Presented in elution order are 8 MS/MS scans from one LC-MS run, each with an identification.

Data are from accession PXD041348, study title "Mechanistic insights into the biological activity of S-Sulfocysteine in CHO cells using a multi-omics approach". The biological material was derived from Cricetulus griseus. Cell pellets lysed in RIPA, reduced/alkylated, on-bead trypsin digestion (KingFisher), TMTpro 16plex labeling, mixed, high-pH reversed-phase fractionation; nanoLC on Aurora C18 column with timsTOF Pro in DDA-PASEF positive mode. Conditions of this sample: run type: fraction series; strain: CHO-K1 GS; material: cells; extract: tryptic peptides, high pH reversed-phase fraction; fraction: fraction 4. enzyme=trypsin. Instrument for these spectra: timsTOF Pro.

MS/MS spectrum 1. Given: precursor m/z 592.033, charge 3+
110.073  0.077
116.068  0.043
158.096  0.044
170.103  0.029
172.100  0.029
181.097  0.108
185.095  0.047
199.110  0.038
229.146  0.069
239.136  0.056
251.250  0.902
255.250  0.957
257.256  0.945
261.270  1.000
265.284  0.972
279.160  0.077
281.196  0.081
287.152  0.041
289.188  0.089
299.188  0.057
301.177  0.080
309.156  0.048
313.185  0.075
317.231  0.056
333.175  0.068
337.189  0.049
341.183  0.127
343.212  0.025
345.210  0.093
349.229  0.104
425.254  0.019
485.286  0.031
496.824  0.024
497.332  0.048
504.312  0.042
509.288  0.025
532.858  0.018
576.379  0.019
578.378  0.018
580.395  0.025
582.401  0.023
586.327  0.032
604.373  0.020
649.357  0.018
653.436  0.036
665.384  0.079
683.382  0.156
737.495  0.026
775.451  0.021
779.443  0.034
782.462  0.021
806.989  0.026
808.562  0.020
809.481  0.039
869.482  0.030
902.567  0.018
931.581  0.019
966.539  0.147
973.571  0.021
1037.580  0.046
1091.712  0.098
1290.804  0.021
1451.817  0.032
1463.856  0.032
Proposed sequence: (+304.21)-K(+304.21)APSVPTAAAPR
Conf.: high, 90%
Modifications: a TMTpro tag on the N-terminus and a TMTpro tag on K1
Monoisotopic mass: 1773.0758 Da
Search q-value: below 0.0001
Fragment assignments: y4-NH3++ (199.110); y3 (343.212); y5 (485.286); b4++ (496.824); y6 (586.327); y7-H2O (665.384); y7 (683.382); y8 (782.462); b2 (808.562); y9 (869.482); y10 (966.539); y11 (1037.580); b5 (1091.712)

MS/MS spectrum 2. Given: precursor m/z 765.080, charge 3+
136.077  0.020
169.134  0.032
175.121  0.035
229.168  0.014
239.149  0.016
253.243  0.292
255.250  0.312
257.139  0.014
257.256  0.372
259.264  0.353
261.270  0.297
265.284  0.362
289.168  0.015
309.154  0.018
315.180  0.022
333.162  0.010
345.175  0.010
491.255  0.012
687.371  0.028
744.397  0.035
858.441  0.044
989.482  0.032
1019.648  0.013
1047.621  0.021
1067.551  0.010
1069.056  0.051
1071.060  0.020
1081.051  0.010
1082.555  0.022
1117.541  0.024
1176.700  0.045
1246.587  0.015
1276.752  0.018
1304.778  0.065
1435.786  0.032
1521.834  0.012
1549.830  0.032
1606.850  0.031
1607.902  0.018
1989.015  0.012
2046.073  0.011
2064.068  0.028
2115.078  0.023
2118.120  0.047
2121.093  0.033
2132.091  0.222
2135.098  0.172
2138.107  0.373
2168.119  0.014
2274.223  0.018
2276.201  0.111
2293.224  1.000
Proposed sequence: (+304.21)-K(+304.21)FYEQMNGPVTAGSR
Conf.: high, 90%
Modifications: a TMTpro tag on the N-terminus and a TMTpro tag on K1
Monoisotopic mass: 2292.2182 Da
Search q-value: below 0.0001
Fragment assignments: immonium Y (136.077); y1 (175.121); y5 (491.255); y7 (687.371); y8 (744.397); y9 (858.441); y10 (989.482); a3 (1019.648); y11 (1117.541); b4 (1176.700); y12 (1246.587); b6 (1435.786); a7 (1521.834); b7 (1549.830); b8 (1606.850); precursor (2293.224)

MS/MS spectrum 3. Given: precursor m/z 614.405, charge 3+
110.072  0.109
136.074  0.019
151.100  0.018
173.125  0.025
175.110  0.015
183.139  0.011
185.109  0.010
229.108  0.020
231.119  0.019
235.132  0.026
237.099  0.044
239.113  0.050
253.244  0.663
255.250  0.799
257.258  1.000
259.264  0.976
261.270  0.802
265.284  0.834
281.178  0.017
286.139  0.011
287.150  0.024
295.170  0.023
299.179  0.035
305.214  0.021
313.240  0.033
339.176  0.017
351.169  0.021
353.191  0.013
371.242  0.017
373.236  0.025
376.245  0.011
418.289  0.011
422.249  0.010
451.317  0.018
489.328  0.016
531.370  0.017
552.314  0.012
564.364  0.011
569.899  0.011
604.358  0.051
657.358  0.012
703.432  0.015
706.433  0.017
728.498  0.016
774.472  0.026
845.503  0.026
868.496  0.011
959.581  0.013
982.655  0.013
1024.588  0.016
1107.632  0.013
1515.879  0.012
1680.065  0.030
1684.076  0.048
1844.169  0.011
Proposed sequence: (+304.21)-ALDVAALK(+304.21)K(+304.21)
Conf.: high, 90%
Modifications: a TMTpro tag on the N-terminus, a TMTpro tag on K8 and a TMTpro tag on K9
Monoisotopic mass: 1840.1968 Da
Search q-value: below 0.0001
Fragment assignments: cleaved tag (305.214); b1 (376.245); y1 (451.317); b2 (489.328); y5++ (569.899); b3 (604.358); b4 (703.432); b5 (774.472); b6 (845.503)

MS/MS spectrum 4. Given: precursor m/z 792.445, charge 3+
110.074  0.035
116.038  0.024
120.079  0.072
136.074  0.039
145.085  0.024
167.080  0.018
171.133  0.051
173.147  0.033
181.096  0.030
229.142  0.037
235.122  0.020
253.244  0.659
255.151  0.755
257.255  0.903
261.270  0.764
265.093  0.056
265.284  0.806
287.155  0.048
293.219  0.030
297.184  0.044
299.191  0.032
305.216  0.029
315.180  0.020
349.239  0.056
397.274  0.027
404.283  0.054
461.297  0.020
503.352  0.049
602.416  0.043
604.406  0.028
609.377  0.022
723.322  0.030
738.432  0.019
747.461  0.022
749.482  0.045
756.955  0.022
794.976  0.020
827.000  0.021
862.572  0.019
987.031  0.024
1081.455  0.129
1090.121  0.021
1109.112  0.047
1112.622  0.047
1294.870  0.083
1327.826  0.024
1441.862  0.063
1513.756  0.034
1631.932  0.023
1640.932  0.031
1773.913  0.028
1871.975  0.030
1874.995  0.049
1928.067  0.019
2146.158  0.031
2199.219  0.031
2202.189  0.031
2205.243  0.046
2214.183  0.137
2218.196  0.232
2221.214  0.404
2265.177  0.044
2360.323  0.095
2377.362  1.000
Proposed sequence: (+304.21)-VVVFIK(+304.21)PTC(+57.02)PYC(+57.02)QR
Conf.: high, 90%
Modifications: a TMTpro tag on the N-terminus, a TMTpro tag on K6, carbamidomethylation on C9 and carbamidomethylation on C12
Monoisotopic mass: 2374.3151 Da
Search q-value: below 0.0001
Species: Cricetulus griseus
Fragment assignments: immonium F (120.079); immonium Y (136.074); cleaved tag (305.216); b1 (404.283); b2 (503.352); b3 (602.416); y5 (723.322); b4 (749.482); b9++ (827.000); b5 (862.572); y8 (1081.455); b6 (1294.870); y9 (1513.756); y11 (1773.913)

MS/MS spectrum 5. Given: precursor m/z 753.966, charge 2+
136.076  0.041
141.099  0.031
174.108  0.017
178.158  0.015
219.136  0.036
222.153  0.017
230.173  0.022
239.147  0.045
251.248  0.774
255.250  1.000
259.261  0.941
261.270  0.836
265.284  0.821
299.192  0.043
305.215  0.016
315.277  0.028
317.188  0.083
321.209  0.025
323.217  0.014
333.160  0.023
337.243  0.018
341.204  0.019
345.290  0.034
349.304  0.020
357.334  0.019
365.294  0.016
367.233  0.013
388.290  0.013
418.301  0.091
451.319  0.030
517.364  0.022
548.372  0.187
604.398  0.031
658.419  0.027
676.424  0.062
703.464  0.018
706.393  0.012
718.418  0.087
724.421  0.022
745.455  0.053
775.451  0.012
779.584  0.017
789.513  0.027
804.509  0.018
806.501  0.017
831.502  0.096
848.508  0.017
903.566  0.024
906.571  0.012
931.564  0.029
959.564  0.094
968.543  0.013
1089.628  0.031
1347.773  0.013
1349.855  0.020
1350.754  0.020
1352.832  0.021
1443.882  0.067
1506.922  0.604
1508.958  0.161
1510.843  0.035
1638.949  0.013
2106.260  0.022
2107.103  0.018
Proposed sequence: (+304.21)-LWNIQPK(+304.21)
Conf.: high, 90%
Modifications: a TMTpro tag on the N-terminus and a TMTpro tag on K7
Monoisotopic mass: 1505.9215 Da
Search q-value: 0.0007
Fragment assignments: cleaved tag (305.215); b1 (418.301); y1 (451.319); y2 (548.372); y3-H2O (658.419); y3 (676.424); b3 (718.418); precursor-NH3++ (745.455); y4 (789.513); b4 (831.502); y5 (903.566); a5 (931.564); b5 (959.564); y6 (1089.628); precursor (1506.922)

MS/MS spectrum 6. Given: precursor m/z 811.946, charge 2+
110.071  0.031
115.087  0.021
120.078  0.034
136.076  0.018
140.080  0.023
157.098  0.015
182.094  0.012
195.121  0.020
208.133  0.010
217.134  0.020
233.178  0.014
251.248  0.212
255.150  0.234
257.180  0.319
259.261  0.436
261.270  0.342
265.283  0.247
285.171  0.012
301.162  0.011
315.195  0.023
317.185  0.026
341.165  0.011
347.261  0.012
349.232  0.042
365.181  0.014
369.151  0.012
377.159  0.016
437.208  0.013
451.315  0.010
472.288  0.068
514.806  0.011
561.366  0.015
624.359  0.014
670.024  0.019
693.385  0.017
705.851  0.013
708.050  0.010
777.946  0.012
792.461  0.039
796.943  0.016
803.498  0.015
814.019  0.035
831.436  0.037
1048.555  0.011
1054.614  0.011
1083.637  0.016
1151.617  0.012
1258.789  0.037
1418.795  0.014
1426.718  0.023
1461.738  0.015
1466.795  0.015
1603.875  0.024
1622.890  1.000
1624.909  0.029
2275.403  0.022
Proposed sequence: (+304.21)-SMGLVPFDLSPR
Conf.: high, 90%
Modifications: a TMTpro tag on the N-terminus
Monoisotopic mass: 1621.8823 Da
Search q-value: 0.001
Fragment assignments: y4 (472.288); b5 (792.461); y7 (831.436); b8 (1151.617); precursor (1622.890)

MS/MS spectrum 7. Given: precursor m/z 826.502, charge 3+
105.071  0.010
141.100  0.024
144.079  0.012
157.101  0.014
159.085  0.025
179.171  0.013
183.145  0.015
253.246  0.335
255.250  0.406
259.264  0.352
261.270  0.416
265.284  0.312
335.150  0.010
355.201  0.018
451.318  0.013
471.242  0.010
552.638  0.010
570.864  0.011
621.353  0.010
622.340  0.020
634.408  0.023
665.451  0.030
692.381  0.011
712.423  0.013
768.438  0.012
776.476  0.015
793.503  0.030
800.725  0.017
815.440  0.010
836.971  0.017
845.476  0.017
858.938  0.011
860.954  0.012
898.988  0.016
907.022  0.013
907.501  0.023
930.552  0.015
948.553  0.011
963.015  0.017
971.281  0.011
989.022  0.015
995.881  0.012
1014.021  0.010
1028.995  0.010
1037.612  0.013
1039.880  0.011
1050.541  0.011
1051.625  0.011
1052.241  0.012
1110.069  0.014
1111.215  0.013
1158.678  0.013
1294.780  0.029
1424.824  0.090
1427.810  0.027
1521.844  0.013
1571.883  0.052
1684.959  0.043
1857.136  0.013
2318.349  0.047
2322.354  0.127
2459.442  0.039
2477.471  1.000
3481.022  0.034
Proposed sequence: (+304.21)-TTDK(+304.21)LQEFLQTLK(+304.21)
Conf.: high, 90%
Modifications: a TMTpro tag on the N-terminus, a TMTpro tag on K4 and a TMTpro tag on K13
Monoisotopic mass: 2476.4723 Da
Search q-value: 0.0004
Species: Cricetulus griseus
Fragment assignments: y1 (451.318); b3 (622.340); y3 (665.451); y9++ (712.423); y4-NH3 (776.476); y4 (793.503); b10++ (907.022); b11-H2O++ (948.553); b4-NH3 (1037.612); b7 (1424.824); b8 (1571.883); b9 (1684.959); precursor (2477.471)

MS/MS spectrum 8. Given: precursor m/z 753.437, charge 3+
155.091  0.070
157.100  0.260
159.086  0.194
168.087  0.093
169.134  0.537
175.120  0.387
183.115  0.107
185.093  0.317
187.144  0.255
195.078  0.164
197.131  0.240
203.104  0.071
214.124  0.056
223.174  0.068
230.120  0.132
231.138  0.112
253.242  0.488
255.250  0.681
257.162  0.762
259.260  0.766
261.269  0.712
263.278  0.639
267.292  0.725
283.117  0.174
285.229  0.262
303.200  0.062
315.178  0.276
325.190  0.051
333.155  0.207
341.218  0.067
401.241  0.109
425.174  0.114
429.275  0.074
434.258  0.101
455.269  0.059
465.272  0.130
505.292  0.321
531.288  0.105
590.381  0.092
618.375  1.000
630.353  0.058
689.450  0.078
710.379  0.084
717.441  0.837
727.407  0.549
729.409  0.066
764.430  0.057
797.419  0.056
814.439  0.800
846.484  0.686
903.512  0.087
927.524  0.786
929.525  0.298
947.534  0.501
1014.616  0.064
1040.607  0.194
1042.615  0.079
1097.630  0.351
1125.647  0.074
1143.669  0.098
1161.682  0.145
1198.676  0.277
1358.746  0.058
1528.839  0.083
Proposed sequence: (+304.21)-EALVETLTGILSPVQEVR
Conf.: very high, 99%
Modifications: a TMTpro tag on the N-terminus
Monoisotopic mass: 2257.2854 Da
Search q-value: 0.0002
Fragment assignments: y1 (175.120); int SP (185.093); y2-NH3 (257.162); b1 (434.258); b2 (505.292); y4 (531.288); a3 (590.381); b3 (618.375); y5 (630.353); a4 (689.450); y6-NH3 (710.379); b4 (717.441); y6 (727.407); y7-NH3 (797.419); y7 (814.439); b5 (846.484); y8 (927.524); b6-H2O (929.525); b6 (947.534); y9 (1040.607); b7-H2O (1042.615); y10 (1097.630); y11 (1198.676)